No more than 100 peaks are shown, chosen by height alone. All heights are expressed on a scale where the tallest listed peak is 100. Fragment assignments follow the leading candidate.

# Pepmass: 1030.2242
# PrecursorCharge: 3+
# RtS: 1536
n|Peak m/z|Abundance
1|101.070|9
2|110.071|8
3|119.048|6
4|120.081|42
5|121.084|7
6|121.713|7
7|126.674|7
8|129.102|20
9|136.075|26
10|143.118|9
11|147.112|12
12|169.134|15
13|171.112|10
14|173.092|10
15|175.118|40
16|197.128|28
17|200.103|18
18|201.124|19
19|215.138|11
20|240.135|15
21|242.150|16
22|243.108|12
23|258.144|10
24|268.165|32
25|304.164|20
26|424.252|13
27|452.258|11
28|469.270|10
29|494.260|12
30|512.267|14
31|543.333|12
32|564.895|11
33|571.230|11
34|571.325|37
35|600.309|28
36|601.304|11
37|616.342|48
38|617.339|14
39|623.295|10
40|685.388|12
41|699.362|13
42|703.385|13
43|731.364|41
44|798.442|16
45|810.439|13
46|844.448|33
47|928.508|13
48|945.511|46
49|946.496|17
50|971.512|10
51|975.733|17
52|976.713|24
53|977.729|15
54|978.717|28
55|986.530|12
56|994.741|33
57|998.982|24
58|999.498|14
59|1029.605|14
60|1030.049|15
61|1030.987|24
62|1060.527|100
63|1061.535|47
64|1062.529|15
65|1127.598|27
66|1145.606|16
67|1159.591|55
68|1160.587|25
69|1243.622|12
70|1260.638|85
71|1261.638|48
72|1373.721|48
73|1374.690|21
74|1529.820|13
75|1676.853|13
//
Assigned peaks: 175.118 y1 | 304.164 y2 | 616.342 y5 | 731.364 y6 | 844.448 y7 | 1060.527 y9 | 1159.591 y10 | 1260.638 y11 | 1373.721 y12 | 1529.820 y14 | 1676.853 y15 | 171.112 b2 | 242.150 b3 | 469.270 b5 | 798.442 b8 | 945.511 b9 | 1145.606 b11 | 1243.622 y11-NH3 | 452.258 b5-NH3 | 1127.598 b11-H2O | 143.118 a2 | 169.134 PV-CO internal | 197.128 PV internal | 200.103 AQ internal | 201.124 SL internal | 215.138 LT internal | 268.165 PVA internal | 571.325 PVAFGV internal | 101.070 imm. Q | 120.081 imm. F | 121.084 imm. F isotope | 1061.535 y9 isotope | 1062.529 y9 2nd isotope | 1160.587 y10 isotope | 1261.638 y11 isotope
Best hit: GLAQVSLEFSIPVAFGVLTVDTIDQAIER [0.99]
Modified residues: none; Calculated monoisotopic mass: 3087.6492 Da; Cleavages seen: 17 of 28; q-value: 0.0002; Organism: Vibrio cholerae; Precursor neutral mass: 3087.651 Da; Order taken from the database: G1-L2, Q4-V5, S6-E8, S10-I11, P12-A14, G16-V17, D21-T22, Q25-I27

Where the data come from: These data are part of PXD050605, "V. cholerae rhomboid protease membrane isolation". Sample: Vibrio cholerae O1 biovar El Tor str. N16961. Experimental condition: strain: N16961; material: membrane fraction; fraction: gel band 10. Digestion protease: trypsin. Spectrometer: Orbitrap Fusion Lumos.